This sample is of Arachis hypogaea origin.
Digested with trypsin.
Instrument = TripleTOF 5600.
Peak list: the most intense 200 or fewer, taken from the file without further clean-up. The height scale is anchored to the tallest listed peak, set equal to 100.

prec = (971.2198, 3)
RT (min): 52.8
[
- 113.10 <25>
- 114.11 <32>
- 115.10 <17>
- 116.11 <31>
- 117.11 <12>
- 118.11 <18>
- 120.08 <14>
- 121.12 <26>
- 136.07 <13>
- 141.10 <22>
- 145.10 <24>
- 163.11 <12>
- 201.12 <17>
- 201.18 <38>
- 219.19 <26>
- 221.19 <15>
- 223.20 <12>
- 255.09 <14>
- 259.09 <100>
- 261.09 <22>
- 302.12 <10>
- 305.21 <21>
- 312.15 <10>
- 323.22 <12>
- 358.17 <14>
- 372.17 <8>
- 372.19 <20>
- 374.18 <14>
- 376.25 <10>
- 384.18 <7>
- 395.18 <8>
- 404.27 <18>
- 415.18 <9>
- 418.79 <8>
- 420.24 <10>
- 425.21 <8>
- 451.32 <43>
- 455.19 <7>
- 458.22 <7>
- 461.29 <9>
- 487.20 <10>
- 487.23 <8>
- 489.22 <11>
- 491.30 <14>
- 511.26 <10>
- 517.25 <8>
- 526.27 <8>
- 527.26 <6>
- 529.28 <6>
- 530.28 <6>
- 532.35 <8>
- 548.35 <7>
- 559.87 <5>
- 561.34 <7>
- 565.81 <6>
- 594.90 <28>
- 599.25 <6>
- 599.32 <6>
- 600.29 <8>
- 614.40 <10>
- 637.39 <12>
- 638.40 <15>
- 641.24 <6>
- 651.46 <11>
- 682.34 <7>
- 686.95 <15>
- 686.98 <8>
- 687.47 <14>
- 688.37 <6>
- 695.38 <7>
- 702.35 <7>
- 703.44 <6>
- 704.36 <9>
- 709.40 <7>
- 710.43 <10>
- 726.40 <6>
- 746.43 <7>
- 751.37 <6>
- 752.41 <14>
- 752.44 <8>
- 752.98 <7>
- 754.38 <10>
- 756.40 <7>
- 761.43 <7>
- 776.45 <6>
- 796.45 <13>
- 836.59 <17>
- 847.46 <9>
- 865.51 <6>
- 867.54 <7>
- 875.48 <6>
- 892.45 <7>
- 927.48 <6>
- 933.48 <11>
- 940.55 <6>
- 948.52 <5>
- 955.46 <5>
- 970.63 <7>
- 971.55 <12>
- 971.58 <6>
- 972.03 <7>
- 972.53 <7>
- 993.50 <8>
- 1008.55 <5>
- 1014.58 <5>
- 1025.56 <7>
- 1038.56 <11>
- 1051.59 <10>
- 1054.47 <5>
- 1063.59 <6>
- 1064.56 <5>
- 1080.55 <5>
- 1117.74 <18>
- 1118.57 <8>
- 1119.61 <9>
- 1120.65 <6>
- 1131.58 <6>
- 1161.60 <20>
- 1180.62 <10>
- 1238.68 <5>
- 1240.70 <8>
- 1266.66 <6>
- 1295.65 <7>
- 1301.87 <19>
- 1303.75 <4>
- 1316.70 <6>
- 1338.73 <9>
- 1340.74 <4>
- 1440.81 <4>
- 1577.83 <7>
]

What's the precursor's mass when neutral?
2910.638 Da, obtained as 3 × (m/z − 1.00728).

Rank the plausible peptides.
[+304.2054]-VK[+304.2054]PLAALAMIDEGELDWK[+304.2054] 99%

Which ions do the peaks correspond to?
113.10: reporter, 114.11: reporter, 115.10: reporter, 116.11: reporter, 117.11: reporter, 118.11: reporter, 121.12: reporter, 418.79: b2 2+, 451.32: y1, 594.90: b6 2+, 637.39: y2, 686.95: b8 2+, 752.41: y3, 836.59: b2, 865.51: y4, 933.48: y14 2+, 1038.56: y16 2+, 1117.74: b5, 1180.62: y7, 1295.65: y8, 1301.87: b7